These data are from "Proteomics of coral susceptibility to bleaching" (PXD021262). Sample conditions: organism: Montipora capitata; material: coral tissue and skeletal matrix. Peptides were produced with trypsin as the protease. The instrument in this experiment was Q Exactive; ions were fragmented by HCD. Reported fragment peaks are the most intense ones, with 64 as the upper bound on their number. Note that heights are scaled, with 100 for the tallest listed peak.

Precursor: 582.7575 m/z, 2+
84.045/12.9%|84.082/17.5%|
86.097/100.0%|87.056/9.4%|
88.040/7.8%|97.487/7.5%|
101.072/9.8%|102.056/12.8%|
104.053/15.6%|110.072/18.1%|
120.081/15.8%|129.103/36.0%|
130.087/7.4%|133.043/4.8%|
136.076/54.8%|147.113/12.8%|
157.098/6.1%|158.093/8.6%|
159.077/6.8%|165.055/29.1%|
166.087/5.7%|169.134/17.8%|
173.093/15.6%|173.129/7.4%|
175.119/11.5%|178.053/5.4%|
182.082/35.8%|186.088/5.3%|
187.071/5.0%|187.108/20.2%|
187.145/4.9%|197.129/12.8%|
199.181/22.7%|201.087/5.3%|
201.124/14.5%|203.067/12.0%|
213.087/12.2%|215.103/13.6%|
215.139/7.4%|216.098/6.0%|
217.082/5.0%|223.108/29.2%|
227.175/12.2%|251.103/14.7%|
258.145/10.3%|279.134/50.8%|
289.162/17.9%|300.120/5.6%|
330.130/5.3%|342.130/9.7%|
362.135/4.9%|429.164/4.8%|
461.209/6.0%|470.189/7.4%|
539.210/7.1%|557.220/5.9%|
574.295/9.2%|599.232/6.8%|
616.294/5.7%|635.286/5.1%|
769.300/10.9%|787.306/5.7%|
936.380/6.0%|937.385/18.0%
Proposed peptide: SPDEGAETPVY (confidence 85%)
Mods: none; Precursor mass error: +1.9 ppm; Bond coverage: 5 of 10; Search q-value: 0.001; Observed mass: 1163.500 Da; Order not shown by the fragments: S1-D3, G5-A6, E7-T8, P9-V10
Explained peaks:
84.045/12.9% [imm. E-H2O]|84.082/17.5% [?]|
86.097/100.0% [?]|87.056/9.4% [?]|
88.040/7.8% [imm. D]|97.487/7.5% [?]|
101.072/9.8% [?]|102.056/12.8% [imm. E]|
104.053/15.6% [?]|110.072/18.1% [?]|
120.081/15.8% [?]|129.103/36.0% [?]|
130.087/7.4% [?]|133.043/4.8% [?]|
136.076/54.8% [imm. Y]|147.113/12.8% [?]|
157.098/6.1% [a2]|158.093/8.6% [?]|
159.077/6.8% [?]|165.055/29.1% [?]|
166.087/5.7% [?]|169.134/17.8% [?]|
173.093/15.6% [?]|173.129/7.4% [?]|
175.119/11.5% [?]|178.053/5.4% [?]|
182.082/35.8% [y1]|186.088/5.3% [?]|
187.071/5.0% [?]|187.108/20.2% [?]|
187.145/4.9% [?]|197.129/12.8% [?]|
199.181/22.7% [?]|201.087/5.3% [?]|
201.124/14.5% [?]|203.067/12.0% [?]|
213.087/12.2% [?]|215.103/13.6% [?]|
215.139/7.4% [?]|216.098/6.0% [?]|
217.082/5.0% [?]|223.108/29.2% [?]|
227.175/12.2% [?]|251.103/14.7% [?]|
258.145/10.3% [?]|279.134/50.8% [?]|
289.162/17.9% [?]|300.120/5.6% [b3]|
330.130/5.3% [?]|342.130/9.7% [?]|
362.135/4.9% [?]|429.164/4.8% [b4]|
461.209/6.0% [?]|470.189/7.4% [?]|
539.210/7.1% [b6-H2O]|557.220/5.9% [b6]|
574.295/9.2% [?]|599.232/6.8% [?]|
616.294/5.7% [?]|635.286/5.1% [?]|
769.300/10.9% [b8-H2O]|787.306/5.7% [b8]|
936.380/6.0% [?]|937.385/18.0% [?]